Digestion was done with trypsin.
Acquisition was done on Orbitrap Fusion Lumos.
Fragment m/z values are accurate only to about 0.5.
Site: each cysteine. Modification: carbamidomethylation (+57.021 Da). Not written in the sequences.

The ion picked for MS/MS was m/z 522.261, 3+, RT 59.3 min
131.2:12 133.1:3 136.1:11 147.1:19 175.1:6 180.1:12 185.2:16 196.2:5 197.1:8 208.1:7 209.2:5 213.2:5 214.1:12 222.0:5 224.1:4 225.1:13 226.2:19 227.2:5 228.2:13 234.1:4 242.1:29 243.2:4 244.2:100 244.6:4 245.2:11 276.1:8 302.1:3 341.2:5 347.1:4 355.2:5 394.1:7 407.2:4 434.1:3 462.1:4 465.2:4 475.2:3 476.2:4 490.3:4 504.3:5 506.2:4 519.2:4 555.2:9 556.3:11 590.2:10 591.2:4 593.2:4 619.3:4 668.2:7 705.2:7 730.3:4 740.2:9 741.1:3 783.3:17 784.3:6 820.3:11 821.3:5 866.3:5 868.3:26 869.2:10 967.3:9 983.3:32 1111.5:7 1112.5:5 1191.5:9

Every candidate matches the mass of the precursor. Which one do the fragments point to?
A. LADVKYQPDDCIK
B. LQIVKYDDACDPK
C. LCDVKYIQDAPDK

(B)

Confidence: secure
Fragment assignments: y1 (147.1) | y2 (244.2) | y3++ (180.1) | y4 (519.2) | y5 (590.2) | y6 (705.2) | y7 (820.3) | y8 (983.3) | y9 (1111.5) | y9++ (556.3) | b2 (242.1) | b3 (355.2) | y2-H2O (226.2) | y3-H2O (341.2) | b2-H2O (224.1) | b2-NH3 (225.1) | a2 (214.1) | immonium Y (136.1) | y5 isotope (591.2) | y7 isotope (821.3) | y9 isotope (1112.5)